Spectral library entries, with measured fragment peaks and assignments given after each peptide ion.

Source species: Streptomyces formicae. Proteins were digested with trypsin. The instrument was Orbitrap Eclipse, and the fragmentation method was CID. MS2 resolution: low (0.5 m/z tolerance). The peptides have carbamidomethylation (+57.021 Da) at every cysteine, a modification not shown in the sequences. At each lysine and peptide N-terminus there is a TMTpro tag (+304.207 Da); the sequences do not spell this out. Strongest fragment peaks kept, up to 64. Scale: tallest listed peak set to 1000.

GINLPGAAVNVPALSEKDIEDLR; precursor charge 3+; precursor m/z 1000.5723
1357.21=1000 b21(2+)
702.43=597 b4
1690.90=433 y12 isotope
1422.74=427
1150.07=422 y19(2+)
1420.71=395
1422.25=386
1423.27=368
1689.92=353 y12
1357.73=348
845.92=318 y12(2+)
1421.81=298
1178.67=288 b18(2+)
1421.26=275
589.36=254 b3
703.41=238 b4 isotope
1356.63=235
1311.74=222
845.41=219
1423.78=210
1310.80=207 b11
1150.58=188
982.59=165
645.28=157 y5
1149.63=147
940.50=137
948.39=137
983.34=137
982.92=131
1691.90=129
656.41=115
655.82=115 b11(2+)
927.76=113
1386.21=113
464.27=112 b7(2+)
1211.73=110 b10
1420.16=110
674.49=105 a4
590.29=105 b3 isotope
428.76=102 b6(2+)
1178.11=102
1263.61=102 y21(2+)
927.26=99
288.12=93 y2
1386.69=91
1179.15=90
928.61=89
1408.76=82 y9
1206.56=81 y20(2+)
950.97=80
1403.61=77
1424.29=77
1098.64=73
646.44=72 y5 isotope
894.93=72 y13(2+)
1413.58=70 b22(2+)
1097.65=68 b9
1348.72=67
1414.74=67
1402.75=66
928.27=66
1299.54=66 b20(2+)
965.72=65
761.37=64 y10(2+)
Conf.: high, 99%

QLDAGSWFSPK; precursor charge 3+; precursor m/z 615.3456
548.33=1000 y2
648.82=759 b9(2+)
556.76=594 y7(2+)
635.39=584 y3
480.71=503
605.30=462 b8(2+)
649.39=458
522.72=440 b7-H2O(2+)
606.28=335
531.70=302 b7(2+)
774.45=209
274.65=199 y2(2+)
876.48=196 b6
523.24=189
451.28=187 y1
549.37=179 y2 isotope
782.43=165 y4
1062.47=161 b7
603.51=144
524.78=142
636.38=140 y3 isotope
605.76=138
858.42=123 b6-H2O
318.21=123 y3(2+)
532.22=116
597.16=99
547.37=97
382.74=96
1063.48=82 b7 isotope
1130.55=82
639.71=82 b9-H2O(2+)
587.31=78
580.51=76
391.69=71 y4(2+)
591.36=69
524.27=68
557.35=68
783.44=67 y4 isotope
1296.63=65 b9
484.72=64 y5(2+)
789.47=63 b5
579.39=63
764.54=61
546.71=61
515.24=60
648.37=59
481.22=57
688.31=56 b10-H2O(2+)
877.44=56 b6 isotope
522.27=54
635.02=53
597.60=53
1209.56=53 b8
697.34=52
640.22=51
1048.45=46
1297.52=44 b9 isotope
634.71=43
383.26=40
661.33=39 b3
452.30=39 y1 isotope
466.90=36
387.56=34
339.16=32
Conf.: high, 99%

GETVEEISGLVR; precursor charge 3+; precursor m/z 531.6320
575.30=1000 b8(2+)
444.25=780 y4
475.22=689 b6(2+)
709.88=389 b11(2+)
575.82=366
949.51=332 b6
410.82=284 b5(2+)
691.40=284 b4
660.31=249 b10(2+)
475.76=227
522.76=186 b7-H2O(2+)
451.87=183 y8(2+)
274.16=175 y2
594.81=171 b9-H2O(2+)
644.42=164 y6
445.20=151 y4 isotope
514.35=143 y5-NH3
346.13=131
387.30=120 y3
337.22=112
773.48=111 y7
592.31=106 b3
902.48=106 y8
175.04=106 y1
321.20=104
660.83=97
515.29=94
950.39=90 b6 isotope
336.17=89
418.27=87
259.03=85
595.31=77
692.42=75 b4 isotope
513.31=69 y5-H2O
442.69=66
820.50=62 b5
258.11=62
574.31=56 b3-H2O
474.76=52
724.43=50
517.78=47
501.28=45 y9(2+)
566.25=42 b8-H2O(2+)
645.24=37 y6 isotope
472.21=36
774.47=36 y7 isotope
903.42=34 y8 isotope
505.40=32
525.39=31
519.73=31
466.27=30 b6-H2O(2+)
465.72=30
257.06=30
322.67=29 y6(2+)
603.85=29 b9(2+)
566.73=26
357.18=26
525.70=25
496.27=25
346.52=24
522.26=24
482.22=23
480.25=22
681.39=22
Conf.: high, 99%